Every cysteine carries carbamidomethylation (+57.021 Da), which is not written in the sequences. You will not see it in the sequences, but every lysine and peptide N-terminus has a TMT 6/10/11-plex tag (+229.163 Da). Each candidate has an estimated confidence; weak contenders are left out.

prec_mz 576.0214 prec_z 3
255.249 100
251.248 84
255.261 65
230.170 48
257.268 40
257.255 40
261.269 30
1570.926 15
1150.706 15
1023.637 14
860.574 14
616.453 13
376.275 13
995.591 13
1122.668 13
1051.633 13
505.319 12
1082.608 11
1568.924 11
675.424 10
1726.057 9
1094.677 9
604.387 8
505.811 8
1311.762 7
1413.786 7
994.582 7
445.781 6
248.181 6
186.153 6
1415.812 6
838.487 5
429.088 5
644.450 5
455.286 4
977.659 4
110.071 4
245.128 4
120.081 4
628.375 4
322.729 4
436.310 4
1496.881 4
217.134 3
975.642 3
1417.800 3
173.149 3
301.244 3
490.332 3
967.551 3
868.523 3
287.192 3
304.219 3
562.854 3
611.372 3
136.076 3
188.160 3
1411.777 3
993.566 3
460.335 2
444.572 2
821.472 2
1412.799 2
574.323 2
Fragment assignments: 376.275 y1 +K | 505.319 y2 +E | 604.387 y3 +V | 675.424 y4 +A | 838.487 y5 +Y | 1082.608 y7 +PF | 287.192 b1 +G | 644.450 b2 +K | 322.729 b2(2+) | 1051.633 b5 +PFY | 1122.668 b6 +A | 611.372 b7(2+) +V | 967.551 y6-H2O | 616.453 a2 | 1023.637 a5 | 1094.677 a6 | 1726.057 p | 120.081 imm. F | 136.076 imm. Y | 230.170 intact tag
Proposed peptide: GKPFYAVEK [high]
Mods: only the fixed ones
Elemental formula: C74[13C]12H135N14[15N]3O19
Calculated mass: 1725.0434 Da
Error: -0.6 ppm
Explained intensity: 27%
From protein: LIM domain containing preferred translocation partner in lipoma (A0A3Q2E7Q4)
Residues: 383-391
Organism: Cyprinodon variegatus
Neutral mass: 1725.042 Da
Order taken from the database: P3-F4

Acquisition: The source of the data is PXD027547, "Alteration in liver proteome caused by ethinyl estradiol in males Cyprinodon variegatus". The sample derives from Cyprinodon variegatus. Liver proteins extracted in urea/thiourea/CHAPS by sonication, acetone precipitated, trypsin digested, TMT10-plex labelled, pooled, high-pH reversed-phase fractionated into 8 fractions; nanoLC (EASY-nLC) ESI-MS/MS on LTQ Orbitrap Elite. Conditions of this sample: run type: fraction series; material: liver; sex: male; TMT mix: 5 ethinyl estradiol 100 ng/L pools and 5 solvent control (DMSO) pools; time: 7 days exposure. The proteins underwent trypsin digestion. The mass spectrometer was LTQ Orbitrap Elite.